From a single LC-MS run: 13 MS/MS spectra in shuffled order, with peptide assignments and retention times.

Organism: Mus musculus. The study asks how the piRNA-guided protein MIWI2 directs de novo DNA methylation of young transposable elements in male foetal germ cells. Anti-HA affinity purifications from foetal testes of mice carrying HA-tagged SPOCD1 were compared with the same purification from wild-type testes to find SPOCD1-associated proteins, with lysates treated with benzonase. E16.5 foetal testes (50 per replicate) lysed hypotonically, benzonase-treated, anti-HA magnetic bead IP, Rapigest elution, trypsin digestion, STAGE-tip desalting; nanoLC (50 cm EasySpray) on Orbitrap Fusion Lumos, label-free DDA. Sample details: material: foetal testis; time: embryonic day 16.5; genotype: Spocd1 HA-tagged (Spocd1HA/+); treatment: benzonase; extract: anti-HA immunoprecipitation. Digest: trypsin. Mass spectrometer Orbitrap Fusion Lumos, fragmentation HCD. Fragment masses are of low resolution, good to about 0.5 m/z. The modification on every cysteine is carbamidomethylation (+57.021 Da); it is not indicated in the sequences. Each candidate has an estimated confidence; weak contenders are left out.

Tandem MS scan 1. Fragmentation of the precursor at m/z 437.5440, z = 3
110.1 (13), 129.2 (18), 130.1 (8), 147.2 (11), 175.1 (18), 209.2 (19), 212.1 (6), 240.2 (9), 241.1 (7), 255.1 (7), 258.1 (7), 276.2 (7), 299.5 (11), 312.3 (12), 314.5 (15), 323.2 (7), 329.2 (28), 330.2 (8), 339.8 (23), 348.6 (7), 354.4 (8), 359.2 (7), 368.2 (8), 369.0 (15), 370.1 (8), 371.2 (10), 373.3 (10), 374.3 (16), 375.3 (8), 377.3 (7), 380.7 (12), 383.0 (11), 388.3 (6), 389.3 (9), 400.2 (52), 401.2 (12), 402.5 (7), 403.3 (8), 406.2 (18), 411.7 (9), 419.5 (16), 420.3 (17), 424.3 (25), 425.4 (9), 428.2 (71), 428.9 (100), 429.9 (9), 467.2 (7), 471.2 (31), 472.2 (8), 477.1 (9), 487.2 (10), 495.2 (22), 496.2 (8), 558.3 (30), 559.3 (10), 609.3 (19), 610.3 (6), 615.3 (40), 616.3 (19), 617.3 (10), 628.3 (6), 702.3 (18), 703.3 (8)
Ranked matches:
#1 HAAGSANSGSAAGPR (99%)
Labelled peaks: 110.1 is immonium H | 175.1 is y1 | 209.2 is b2 | 255.1 is y2-NH3 | 329.2 is y3 | 339.8 is b8-H2O^2+ | 348.6 is b8^2+ | 368.2 is b9-H2O^2+ | 377.3 is b9^2+ | 400.2 is y4 | 401.2 is y4 isotope | 406.2 is b5-H2O | 411.7 is b10-H2O^2+ | 467.2 is a6 | 471.2 is y5 | 472.2 is y5 isotope | 495.2 is b6 | 496.2 is b6 isotope | 558.3 is y6 | 559.3 is y6 isotope | 609.3 is b7 | 610.3 is b7 isotope | 615.3 is y7 | 616.3 is y7 isotope | 702.3 is y8 | 703.3 is y8 isotope
Recorded at 27.4 min

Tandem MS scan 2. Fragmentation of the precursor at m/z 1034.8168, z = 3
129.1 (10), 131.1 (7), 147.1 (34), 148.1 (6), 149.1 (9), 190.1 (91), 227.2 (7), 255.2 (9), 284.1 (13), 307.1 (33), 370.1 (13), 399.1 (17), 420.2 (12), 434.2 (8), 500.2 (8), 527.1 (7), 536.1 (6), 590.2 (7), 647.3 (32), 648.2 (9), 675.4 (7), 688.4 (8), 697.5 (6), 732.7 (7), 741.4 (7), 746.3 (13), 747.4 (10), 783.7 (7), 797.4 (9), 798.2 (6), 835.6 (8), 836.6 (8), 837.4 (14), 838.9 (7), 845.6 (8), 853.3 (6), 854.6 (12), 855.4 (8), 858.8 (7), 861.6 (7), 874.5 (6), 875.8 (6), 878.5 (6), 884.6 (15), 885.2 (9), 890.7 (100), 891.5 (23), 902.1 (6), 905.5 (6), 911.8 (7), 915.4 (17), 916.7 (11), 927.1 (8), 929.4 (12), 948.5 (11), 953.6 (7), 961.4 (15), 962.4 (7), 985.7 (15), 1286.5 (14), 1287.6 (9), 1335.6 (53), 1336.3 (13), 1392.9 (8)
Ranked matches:
#1 [Acetyl]-M[Oxidation]EDPGEDTSIHRLEGTSLDSQVGGLICK (99%)
Labelled peaks: 129.1 is y1-H2O | 147.1 is y1 | 190.1 is b1 | 307.1 is y2 | 420.2 is y3 | 434.2 is b3 | 590.2 is y5 | 647.3 is y6 | 648.2 is y6 isotope | 746.3 is y7 | 838.9 is y16^2+ | 874.5 is y8 | 890.7 is y25^3+ | 916.7 is y17^2+ | 948.5 is b17-H2O^2+ | 961.4 is y9 | 962.4 is y9 isotope | 985.7 is y18^2+ | 1286.5 is y24^2+ | 1335.6 is y25^2+ | 1392.9 is y26^2+
Recorded at 98.5 min

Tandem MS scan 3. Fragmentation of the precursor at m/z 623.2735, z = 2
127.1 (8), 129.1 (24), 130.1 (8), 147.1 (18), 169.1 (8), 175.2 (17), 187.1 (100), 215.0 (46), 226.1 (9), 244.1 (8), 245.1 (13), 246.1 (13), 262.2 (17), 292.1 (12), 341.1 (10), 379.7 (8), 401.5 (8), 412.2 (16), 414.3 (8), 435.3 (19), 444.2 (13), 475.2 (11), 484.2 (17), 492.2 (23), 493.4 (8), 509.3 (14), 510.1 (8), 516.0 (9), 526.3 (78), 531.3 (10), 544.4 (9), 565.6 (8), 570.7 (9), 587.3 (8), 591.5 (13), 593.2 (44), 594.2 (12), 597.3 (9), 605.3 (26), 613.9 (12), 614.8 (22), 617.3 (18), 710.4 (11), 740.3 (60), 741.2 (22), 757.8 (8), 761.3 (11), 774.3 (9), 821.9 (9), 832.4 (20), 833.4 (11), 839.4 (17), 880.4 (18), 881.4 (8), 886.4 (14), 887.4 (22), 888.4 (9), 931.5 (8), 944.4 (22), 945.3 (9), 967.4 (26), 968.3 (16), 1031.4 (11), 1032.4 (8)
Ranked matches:
#1 DVSGM[Oxidation]FTTESR (99%)
Labelled peaks: 175.2 is y1 | 187.1 is a2 | 215.0 is b2 | 244.1 is y2-H2O | 245.1 is y2-NH3 | 262.2 is y2 | 341.1 is b4-H2O | 444.2 is y7^2+ | 475.2 is y4-NH3 | 492.2 is y4 | 493.4 is y4 isotope | 593.2 is y5 | 594.2 is y5 isotope | 740.3 is y6 | 741.2 is y6 isotope | 887.4 is y7 | 888.4 is y7 isotope | 944.4 is y8 | 945.3 is y8 isotope | 1031.4 is y9 | 1032.4 is y9 isotope
Recorded at 59.0 min

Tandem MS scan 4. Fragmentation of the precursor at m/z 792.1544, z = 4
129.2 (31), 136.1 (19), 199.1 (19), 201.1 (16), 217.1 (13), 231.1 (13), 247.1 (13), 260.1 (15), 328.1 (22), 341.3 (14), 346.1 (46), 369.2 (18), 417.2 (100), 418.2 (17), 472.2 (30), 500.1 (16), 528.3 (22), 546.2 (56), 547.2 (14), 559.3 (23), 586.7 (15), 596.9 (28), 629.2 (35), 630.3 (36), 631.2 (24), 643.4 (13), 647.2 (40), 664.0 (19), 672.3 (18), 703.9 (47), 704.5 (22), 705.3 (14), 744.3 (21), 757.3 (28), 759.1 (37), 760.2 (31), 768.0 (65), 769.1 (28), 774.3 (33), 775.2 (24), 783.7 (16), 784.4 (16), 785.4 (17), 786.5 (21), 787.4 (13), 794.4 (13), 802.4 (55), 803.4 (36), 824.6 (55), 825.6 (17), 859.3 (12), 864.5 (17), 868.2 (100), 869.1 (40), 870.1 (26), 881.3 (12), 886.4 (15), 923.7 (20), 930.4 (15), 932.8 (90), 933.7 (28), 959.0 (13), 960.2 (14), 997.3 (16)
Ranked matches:
#1 MKLVSPETEASEESLQFSLEKPTTAERK (99%)
Labelled peaks: 129.2 is y1-H2O | 260.1 is b2 | 472.2 is b4 | 559.3 is b5 | 630.3 is y11^2+ | 703.9 is y12^2+ | 768.0 is y13^2+ | 785.4 is b7 | 802.4 is y7 | 803.4 is y7 isotope | 824.6 is y14^2+ | 868.2 is y15^2+ | 886.4 is b8 | 930.4 is y8 | 932.8 is y16^2+ | 997.3 is y17^2+ or b18^2+
Recorded at 83.4 min

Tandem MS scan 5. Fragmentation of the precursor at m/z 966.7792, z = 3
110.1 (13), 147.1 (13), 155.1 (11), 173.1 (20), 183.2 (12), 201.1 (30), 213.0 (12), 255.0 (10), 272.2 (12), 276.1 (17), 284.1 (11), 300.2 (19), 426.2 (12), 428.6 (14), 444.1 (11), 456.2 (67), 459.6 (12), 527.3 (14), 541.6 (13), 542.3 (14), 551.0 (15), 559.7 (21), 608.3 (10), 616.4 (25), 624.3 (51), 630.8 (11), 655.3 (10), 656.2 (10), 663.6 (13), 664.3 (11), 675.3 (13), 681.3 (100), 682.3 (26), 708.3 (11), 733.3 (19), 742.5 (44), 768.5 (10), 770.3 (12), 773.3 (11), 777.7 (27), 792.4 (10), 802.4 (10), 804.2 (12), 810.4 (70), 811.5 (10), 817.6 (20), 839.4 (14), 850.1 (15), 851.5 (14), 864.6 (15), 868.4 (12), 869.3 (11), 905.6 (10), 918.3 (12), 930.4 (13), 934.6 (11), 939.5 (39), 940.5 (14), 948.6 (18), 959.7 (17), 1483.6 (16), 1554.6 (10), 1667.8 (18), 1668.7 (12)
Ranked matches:
#1 ISTCDSSMVHIIAPDSGSTEEGPAPSPR (99%)
Labelled peaks: 110.1 is immonium H | 173.1 is a2 | 183.2 is b2-H2O | 201.1 is b2 | 272.2 is y2 | 284.1 is b3-H2O | 444.1 is b4-H2O | 456.2 is y4 | 527.3 is y5 | 559.7 is b10^2+ | 616.4 is b11^2+ | 624.3 is y6 | 664.3 is b6 or y7-NH3 | 681.3 is y7 | 682.3 is y7 isotope | 708.3 is b13^2+ | 733.3 is b7-H2O or y15-H2O^2+ | 742.5 is y15^2+ | 777.7 is y16^2+ | 792.4 is y8-H2O | 810.4 is y8 | 811.5 is y8 isotope | 930.4 is b18^2+ | 939.5 is y9 | 940.5 is y9 isotope | 959.7 is y19^2+ | 1483.6 is y15 | 1554.6 is y16 | 1667.8 is y17 | 1668.7 is y17 isotope
Recorded at 85.4 min

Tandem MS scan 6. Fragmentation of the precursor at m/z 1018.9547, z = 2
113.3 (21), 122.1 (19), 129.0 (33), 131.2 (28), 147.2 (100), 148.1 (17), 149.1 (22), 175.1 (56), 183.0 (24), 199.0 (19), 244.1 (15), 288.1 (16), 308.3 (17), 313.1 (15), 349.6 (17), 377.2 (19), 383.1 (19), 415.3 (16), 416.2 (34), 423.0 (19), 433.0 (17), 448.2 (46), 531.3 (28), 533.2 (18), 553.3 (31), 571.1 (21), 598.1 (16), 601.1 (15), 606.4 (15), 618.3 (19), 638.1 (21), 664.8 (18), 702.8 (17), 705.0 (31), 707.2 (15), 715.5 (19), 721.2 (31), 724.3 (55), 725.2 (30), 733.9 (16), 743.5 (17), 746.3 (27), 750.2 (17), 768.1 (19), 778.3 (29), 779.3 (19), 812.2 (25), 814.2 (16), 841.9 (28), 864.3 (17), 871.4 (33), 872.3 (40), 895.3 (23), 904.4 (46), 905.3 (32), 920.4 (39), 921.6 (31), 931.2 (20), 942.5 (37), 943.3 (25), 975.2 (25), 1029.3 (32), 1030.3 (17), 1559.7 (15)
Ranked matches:
#1 SSSSECSAVISAFFECLR (99%)
Labelled peaks: 147.2 is a2 | 175.1 is y1 | 244.1 is b3-H2O | 288.1 is y2 | 448.2 is y3 | 638.1 is b6 | 707.2 is b7-H2O | 724.3 is y5 | 725.2 is b7 | 778.3 is b8-H2O | 779.3 is b8-H2O isotope | 871.4 is y6 | 895.3 is b9 | 942.5 is y7 | 1029.3 is y8 | 1030.3 is y8 isotope | 1559.7 is y13
Recorded at 129.0 min

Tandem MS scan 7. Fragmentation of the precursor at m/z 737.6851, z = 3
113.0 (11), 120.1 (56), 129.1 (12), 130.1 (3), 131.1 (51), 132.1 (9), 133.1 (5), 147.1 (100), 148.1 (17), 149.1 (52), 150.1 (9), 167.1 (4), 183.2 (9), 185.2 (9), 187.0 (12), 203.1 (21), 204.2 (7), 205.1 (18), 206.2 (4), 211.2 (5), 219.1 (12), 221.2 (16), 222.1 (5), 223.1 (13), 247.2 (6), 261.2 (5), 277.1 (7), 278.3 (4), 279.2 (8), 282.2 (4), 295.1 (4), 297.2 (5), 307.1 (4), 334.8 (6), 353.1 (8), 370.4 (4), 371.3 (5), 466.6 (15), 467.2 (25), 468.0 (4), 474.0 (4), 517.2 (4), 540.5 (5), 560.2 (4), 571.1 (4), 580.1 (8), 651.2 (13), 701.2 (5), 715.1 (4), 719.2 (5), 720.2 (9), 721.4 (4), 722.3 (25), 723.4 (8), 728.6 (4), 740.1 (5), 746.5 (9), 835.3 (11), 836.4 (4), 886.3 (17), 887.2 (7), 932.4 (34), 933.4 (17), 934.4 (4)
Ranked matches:
#1 FVPTDCPPAFFPLAAICCK (99%)
Labelled peaks: 120.1 is immonium F | 129.1 is y1-H2O | 147.1 is y1 | 219.1 is a2 | 223.1 is b4^2+ | 247.2 is b2 | 307.1 is y2 | 466.6 is y8^2+ | 467.2 is y3 | 468.0 is y3 isotope | 560.2 is b5 | 580.1 is y4 | 651.2 is y5 | 720.2 is b6 | 721.4 is b6 isotope | 722.3 is y6 | 723.4 is y6 isotope | 746.5 is y13^2+ | 835.3 is y7 | 836.4 is y7 isotope | 932.4 is y8 | 933.4 is y8 isotope
Recorded at 129.4 min

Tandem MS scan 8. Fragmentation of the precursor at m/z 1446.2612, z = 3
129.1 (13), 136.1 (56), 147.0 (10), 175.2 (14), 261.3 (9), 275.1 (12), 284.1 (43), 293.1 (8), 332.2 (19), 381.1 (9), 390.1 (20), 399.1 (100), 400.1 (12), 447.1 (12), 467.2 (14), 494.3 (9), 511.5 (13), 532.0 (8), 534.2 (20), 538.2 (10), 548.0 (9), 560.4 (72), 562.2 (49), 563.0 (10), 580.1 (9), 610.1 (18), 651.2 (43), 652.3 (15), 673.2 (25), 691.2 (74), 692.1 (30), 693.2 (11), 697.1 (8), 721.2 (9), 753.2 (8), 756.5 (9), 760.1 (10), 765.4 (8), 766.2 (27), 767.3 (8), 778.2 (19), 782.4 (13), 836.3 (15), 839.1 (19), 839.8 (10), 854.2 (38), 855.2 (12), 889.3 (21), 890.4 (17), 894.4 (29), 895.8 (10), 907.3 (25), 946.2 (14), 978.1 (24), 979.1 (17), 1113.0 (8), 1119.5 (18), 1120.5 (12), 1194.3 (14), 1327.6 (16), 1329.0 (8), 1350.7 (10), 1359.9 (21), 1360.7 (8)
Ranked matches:
#1 [Acetyl]-SYPADDYESEAAYDPYAYPGDYDM[Oxidation]HTGDPKQDLAYER (99%)
Labelled peaks: 136.1 is immonium Y | 175.2 is y1 | 275.1 is b2-H2O | 293.1 is b2 | 390.1 is b3 | 467.2 is y3 | 538.2 is y4 | 560.4 is y9^2+ | 651.2 is y5 | 652.3 is y5 isotope | 673.2 is b6-H2O | 691.2 is b6 | 692.1 is b6 isotope | 765.4 is y13^2+ | 766.2 is y6 | 767.3 is y6 isotope | 836.3 is b7-H2O | 839.1 is y14^2+ | 854.2 is b7 | 855.2 is b7 isotope | 894.4 is y7 | 1113.0 is y19^2+ or y29-H2O^3+ | 1119.5 is y9 | 1120.5 is y9 isotope | 1194.3 is y20^2+ | 1359.9 is y23^2+
Recorded at 101.1 min

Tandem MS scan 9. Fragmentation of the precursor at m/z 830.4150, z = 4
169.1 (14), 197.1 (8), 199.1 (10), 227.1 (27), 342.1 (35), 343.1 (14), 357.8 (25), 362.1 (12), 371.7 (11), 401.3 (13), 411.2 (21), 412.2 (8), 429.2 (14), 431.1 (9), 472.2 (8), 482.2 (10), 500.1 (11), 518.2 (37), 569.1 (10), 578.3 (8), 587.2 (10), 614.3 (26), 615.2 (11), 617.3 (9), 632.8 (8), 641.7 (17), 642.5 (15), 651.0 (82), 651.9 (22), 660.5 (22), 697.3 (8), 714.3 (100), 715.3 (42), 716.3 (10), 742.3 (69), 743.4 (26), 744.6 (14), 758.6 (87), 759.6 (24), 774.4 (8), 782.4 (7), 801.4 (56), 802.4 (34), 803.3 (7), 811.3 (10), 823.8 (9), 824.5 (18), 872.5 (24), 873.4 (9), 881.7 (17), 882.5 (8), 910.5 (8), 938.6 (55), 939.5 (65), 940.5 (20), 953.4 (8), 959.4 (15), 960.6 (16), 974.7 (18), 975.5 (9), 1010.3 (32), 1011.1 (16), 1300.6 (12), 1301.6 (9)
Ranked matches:
#1 LRQSEQPVKPVGPVMDDAAPEDSASPVSQQR (99%)
Labelled peaks: 357.8 is y6^2+ | 371.7 is b6^2+ | 401.3 is y7^2+ | 431.1 is y3 | 518.2 is y4 | 614.3 is b5 | 615.2 is b5 isotope | 617.3 is y5 | 651.0 is y12^2+ | 660.5 is b12^2+ | 697.3 is y6-NH3 | 714.3 is y6 | 715.3 is y6 isotope | 742.3 is b6 | 743.4 is b6 isotope | 758.6 is b14^2+ | 801.4 is y7 | 802.4 is y7 isotope | 823.8 is b15^2+ | 872.5 is y8 | 873.4 is y8 isotope | 881.7 is b16^2+ | 910.5 is a8 | 938.6 is b8 or b17^2+ | 959.4 is y9 | 974.7 is b18^2+ or y28^3+ | 1010.3 is b19^2+ | 1300.6 is y12 | 1301.6 is y12 isotope
Recorded at 70.4 min

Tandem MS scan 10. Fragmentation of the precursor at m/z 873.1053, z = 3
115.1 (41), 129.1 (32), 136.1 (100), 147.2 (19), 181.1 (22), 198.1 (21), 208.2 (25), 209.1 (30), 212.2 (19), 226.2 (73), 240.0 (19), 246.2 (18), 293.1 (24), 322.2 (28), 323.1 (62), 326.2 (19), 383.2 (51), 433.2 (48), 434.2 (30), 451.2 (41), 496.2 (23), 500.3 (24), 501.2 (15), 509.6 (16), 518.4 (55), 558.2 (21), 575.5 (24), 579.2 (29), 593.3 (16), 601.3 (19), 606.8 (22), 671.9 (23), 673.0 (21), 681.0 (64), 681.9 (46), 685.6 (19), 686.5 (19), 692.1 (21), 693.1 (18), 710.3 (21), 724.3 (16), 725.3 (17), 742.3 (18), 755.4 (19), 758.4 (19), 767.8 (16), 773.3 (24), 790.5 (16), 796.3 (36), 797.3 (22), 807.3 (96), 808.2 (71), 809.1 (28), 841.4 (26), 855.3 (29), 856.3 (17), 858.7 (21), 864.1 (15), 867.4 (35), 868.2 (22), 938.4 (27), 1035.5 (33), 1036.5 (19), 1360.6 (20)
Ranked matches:
#1 QPPQPPQQQLDPNNPAANWIHAR (99%)
Labelled peaks: 198.1 is a2 | 208.2 is b2-H2O | 209.1 is b2-NH3 | 226.2 is b2 | 246.2 is y2 | 323.1 is b3 | 383.2 is y3 | 433.2 is b4-H2O | 451.2 is b4 | 496.2 is y4 | 518.4 is y9^2+ | 575.5 is y10^2+ | 681.0 is y12^2+ | 755.4 is b7-H2O | 773.3 is b7 | 796.3 is y6 | 797.3 is y6 isotope | 938.4 is y8 | 1035.5 is y9 | 1036.5 is y9 isotope | 1360.6 is y12
Recorded at 86.9 min

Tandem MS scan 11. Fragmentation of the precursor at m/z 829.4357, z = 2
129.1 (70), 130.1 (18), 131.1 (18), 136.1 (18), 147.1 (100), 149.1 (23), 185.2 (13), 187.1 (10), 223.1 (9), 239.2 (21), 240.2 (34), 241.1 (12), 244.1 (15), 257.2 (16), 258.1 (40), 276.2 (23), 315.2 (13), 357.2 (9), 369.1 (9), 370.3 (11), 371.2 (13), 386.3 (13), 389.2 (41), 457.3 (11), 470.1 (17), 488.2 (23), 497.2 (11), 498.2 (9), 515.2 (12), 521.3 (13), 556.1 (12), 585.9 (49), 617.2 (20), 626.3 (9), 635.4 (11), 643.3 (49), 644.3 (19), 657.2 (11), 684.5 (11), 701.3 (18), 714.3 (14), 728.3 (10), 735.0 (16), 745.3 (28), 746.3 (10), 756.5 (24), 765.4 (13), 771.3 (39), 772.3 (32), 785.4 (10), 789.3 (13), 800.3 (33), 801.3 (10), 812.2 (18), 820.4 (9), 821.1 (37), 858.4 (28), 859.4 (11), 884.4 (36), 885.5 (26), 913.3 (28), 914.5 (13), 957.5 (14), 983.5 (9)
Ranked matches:
#1 KQEEADVIQEVLEK (99%)
Labelled peaks: 129.1 is y1-H2O | 147.1 is y1 | 239.2 is b2-H2O | 240.2 is b2-NH3 | 257.2 is b2 | 276.2 is y2 | 369.1 is b3-NH3 | 371.2 is y3-H2O | 386.3 is b3 | 389.2 is y3 | 488.2 is y4 | 497.2 is b4-H2O | 515.2 is b4 | 585.9 is b10^2+ | 617.2 is y5 | 701.3 is b6 | 728.3 is y6-NH3 | 745.3 is y6 | 746.3 is y6 isotope | 756.5 is b13^2+ or y13-H2O^2+ | 765.4 is y13^2+ | 800.3 is b7 | 801.3 is b7 isotope | 820.4 is parent-H2O^2+ | 858.4 is y7 | 859.4 is y7 isotope | 913.3 is b8 | 914.5 is b8 isotope | 957.5 is y8
Recorded at 87.6 min

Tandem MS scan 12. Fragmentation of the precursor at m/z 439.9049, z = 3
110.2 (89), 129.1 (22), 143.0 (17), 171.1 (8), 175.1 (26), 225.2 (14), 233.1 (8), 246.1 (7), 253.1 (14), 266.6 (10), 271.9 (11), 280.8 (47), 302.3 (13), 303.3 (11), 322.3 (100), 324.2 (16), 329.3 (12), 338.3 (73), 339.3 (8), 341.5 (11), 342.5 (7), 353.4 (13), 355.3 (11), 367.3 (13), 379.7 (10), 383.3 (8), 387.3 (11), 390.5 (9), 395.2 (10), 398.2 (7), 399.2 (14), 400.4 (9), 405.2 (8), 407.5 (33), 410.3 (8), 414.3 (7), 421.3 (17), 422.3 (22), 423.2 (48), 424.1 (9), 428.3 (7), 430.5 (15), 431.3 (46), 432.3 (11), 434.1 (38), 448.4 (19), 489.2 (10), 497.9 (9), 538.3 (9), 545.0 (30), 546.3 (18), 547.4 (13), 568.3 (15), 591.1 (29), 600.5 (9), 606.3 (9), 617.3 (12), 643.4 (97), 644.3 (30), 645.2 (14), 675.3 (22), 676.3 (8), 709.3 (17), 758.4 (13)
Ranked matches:
#1 HSVVHDPDKKR (99%)
Labelled peaks: 110.2 is immonium H | 175.1 is y1 | 225.2 is b2 | 280.8 is b5^2+ | 303.3 is y2 | 322.3 is y5^2+ | 324.2 is b3 | 329.3 is b6-H2O^2+ | 338.3 is b6^2+ | 379.7 is y6^2+ | 405.2 is b4-H2O | 414.3 is y3-NH3 | 423.2 is b4 | 424.1 is b4 isotope | 431.3 is y3 | 432.3 is y3 isotope | 434.1 is parent-H2O^3+ | 448.4 is y7^2+ | 497.9 is y8^2+ | 546.3 is y4 | 591.1 is y10^2+ | 643.4 is y5 | 644.3 is y5 isotope | 675.3 is b6 | 676.3 is b6 isotope | 758.4 is y6
Recorded at 25.8 min

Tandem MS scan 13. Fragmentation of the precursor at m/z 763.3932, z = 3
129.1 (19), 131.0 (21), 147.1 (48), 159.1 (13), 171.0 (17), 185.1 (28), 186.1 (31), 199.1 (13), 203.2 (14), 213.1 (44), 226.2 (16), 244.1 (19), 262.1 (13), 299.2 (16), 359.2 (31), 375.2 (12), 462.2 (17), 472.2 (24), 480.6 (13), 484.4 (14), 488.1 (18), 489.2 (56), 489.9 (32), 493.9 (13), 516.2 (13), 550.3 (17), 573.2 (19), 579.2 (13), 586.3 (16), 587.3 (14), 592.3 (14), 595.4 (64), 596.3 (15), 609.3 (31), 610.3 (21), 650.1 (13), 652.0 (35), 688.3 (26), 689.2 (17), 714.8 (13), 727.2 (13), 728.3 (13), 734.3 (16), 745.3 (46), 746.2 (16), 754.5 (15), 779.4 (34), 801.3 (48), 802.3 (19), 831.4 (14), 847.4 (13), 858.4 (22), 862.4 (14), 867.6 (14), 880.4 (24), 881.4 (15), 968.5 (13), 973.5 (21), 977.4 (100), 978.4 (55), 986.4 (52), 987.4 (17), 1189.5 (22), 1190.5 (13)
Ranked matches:
#1 DKEVTDLGQLPDPTGIFSLDK (99%)
Labelled peaks: 147.1 is y1 | 226.2 is b2-H2O | 244.1 is b2 | 262.1 is y2 | 375.2 is y3 | 462.2 is y4 | 472.2 is b4 | 489.2 is y9^2+ | 493.9 is b9^2+ | 550.3 is b10^2+ | 573.2 is b5 | 586.3 is y11-H2O^2+ | 595.4 is y11^2+ | 609.3 is y5 | 652.0 is y12^2+ | 688.3 is b6 | 779.4 is y7 | 801.3 is b7 or y15^2+ | 831.4 is b16-H2O^2+ | 858.4 is b8 or y16^2+ | 880.4 is y8 | 881.4 is y8 isotope | 968.5 is b9-H2O | 977.4 is y9 | 978.4 is y9 isotope | 986.4 is b9 | 987.4 is b9 isotope | 1189.5 is y11 | 1190.5 is y11 isotope
Recorded at 119.5 min